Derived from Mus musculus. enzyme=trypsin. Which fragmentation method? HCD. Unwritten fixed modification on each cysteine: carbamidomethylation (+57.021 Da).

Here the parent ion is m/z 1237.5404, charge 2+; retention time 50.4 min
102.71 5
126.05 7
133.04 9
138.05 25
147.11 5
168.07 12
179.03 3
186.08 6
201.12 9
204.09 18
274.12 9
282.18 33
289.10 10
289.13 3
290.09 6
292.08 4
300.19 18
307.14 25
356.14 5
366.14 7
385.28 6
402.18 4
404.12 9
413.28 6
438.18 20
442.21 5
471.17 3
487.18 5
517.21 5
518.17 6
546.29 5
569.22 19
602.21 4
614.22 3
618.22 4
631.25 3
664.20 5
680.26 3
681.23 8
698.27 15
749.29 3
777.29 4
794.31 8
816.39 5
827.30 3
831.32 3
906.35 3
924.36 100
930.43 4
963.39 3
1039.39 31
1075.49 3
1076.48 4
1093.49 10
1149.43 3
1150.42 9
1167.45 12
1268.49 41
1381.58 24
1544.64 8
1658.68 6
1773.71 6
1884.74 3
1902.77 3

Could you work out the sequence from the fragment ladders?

Precursor record: m/z 1237.5404 | charge 2+ | neutral mass 2473.066 Da.

y ladder, starting at 19.018 for water plus a proton, read from the C-terminus:
y1 147.11: +128.09 = K
y2 307.14: +160.03 = C(+57.02)
y3 438.18: +131.04 = M
y4 569.22: +131.04 = M
y5 698.27: +129.05 = E
y6 827.30: +129.03 = E
y7 924.36: +97.06 = P
y8 1039.39: +115.03 = D
y9 1167.45: +128.06 = Q
y10 1268.49: +101.04 = T
y11 1381.58: +113.09 = L/I
y12 1544.64: +163.06 = Y
y13 1658.68: +114.04 = N
y14 1773.71: +115.03 = D
MH+ exceeds the last y ion by 700.36, corresponding to residues left unassigned

Beginning at a proton (1.007), read the b ions from the N-terminus:
b2 201.12: +200.11 = perhaps L/I + S, or T + V (order unknown)
b3 300.19: +99.07 = V
b4 413.28: +113.09 = L/I
b(n) 816.39: +403.11 = residues left unassigned
b(n) 930.43: +114.04 = N
b(n) 1093.49: +163.06 = Y

Joining the ladders at b 413.28 and y 1773.71: 288.09 = perhaps C(+57.02) + Q (order unknown)

These singly charged ions give only part of the sequence: {200.11}VL{288.09}DNYLTQDPEEMMCK. Any L could be I.

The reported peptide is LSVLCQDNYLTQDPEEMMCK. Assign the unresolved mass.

LS accounts for the 200.11 gap (calc. 200.116).
C[Carbamidomethyl]Q accounts for the 288.09 gap (calc. 288.089).
Calculated mass 2473.063 Da; observed 2473.066 Da.

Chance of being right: 99%
Peak labels:
immonium C(cam): 133.04
y1: 147.11
b2: 201.12
int. LC: 274.12
b3-18: 282.18
int. CQ: 289.10
y2-18: 289.13
int. MC: 292.08
b3: 300.19
y2: 307.14
int. PEE: 356.14
a4: 385.28
int. LCQ: 402.18
int. CQD: 404.12
b4: 413.28
y3: 438.18
int. DPEE: 471.17
int. PEEM: 487.18
int. LCQD: 517.21
int. CQDN: 518.17
y4: 569.22
int. PEEMM: 618.22
y5-18: 680.26
y5: 698.27
b7: 816.39
y6: 827.30
y7-18: 906.35
y7: 924.36
b8: 930.43
y8: 1039.39
b9-18: 1075.49
b9-17: 1076.48
b9: 1093.49
y9-18: 1149.43
y9-17: 1150.42
y9: 1167.45
y10: 1268.49
y11: 1381.58
y12: 1544.64
y13: 1658.68
y14: 1773.71
y15-17: 1884.74